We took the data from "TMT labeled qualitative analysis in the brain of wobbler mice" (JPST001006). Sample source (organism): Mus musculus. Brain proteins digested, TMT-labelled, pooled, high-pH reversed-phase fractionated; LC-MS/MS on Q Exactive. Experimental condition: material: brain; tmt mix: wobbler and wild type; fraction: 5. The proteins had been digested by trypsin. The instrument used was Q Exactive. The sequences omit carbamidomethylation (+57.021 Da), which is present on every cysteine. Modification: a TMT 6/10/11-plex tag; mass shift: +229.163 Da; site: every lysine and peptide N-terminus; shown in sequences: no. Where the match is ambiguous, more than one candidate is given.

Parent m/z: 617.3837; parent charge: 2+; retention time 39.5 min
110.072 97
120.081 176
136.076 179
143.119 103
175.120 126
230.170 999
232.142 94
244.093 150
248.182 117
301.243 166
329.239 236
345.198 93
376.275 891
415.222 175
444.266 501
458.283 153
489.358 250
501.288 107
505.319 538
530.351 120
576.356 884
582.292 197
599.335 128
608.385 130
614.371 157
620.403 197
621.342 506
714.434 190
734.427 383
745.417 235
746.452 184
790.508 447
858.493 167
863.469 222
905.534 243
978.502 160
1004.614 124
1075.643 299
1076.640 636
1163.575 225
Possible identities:
1. VDGLMLK, probability 99%
Chemical formula: C50[13C]8H102N10[15N]2O14S
Precursor error: -3.2 ppm
Matched intensity: 43%
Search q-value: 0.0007
From protein: Bridge-like lipid transfer protein family member 3B (Bltp3b, A2RSJ4)
Location: 575-581
Measured neutral mass: 1232.753 Da
Annotated peaks:
intact tag	230.170
a1	301.243
b1	329.239
y1	376.275
b2	444.266
y2	489.358
b3	501.288
p-H2O²⁺	608.385
b4	614.371
y3	620.403
b5	745.417
y5	790.508
b6	858.493
y6	905.534
Probable second peptide in the scan: DLYLEDQGLAEK [z=3] - b2 458.283, y2 505.319, y3 576.356, b3 621.342, b4 734.427, b5 863.469, b6 978.502, b8 1163.575